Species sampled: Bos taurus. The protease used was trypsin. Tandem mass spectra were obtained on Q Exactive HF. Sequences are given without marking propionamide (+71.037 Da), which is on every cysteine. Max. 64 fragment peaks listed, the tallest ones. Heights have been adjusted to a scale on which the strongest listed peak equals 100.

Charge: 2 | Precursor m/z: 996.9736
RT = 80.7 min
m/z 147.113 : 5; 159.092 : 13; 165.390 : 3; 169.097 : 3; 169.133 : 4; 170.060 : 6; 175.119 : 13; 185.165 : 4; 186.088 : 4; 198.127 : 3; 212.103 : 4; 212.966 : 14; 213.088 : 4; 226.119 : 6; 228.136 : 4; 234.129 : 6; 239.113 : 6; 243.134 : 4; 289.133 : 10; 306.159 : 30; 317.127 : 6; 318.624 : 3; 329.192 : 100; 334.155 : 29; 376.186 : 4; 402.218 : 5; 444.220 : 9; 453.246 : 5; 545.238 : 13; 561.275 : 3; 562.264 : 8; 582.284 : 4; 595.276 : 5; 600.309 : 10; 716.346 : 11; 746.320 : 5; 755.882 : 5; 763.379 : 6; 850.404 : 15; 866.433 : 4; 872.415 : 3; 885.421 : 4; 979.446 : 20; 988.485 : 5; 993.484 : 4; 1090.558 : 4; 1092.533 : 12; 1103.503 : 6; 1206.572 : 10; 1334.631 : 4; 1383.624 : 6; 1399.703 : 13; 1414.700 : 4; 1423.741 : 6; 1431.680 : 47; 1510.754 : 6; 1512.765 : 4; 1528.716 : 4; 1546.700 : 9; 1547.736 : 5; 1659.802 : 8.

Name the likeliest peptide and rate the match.
1) WFLDPQNLESYGVDPGR 0.99

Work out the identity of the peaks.
175.119: y1+, 329.192: y3+, 444.220: y4+, 600.309: y6+, 763.379: y7+, 850.404: y8+, 979.446: y9+, 1092.533: y10+, 1206.572: y11+, 1334.631: y12+, 1431.680: y13+, 716.346: y13++, 1546.700: y14+, 1659.802: y15+, 334.155: b2+, 562.264: b4+, 595.276: y11-NH3++, 306.159: a2+, 213.088: DP internal, 226.119: PQ internal, 228.136: NL internal, 243.134: LE internal, 376.186: FLD internal, 453.246: PQNL internal, 582.284: PQNLE internal, 159.092: Imm-W

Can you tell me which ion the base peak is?
The ion y3+ accounts for m/z 329.192: the last 3 residues (PGR), charge 1+.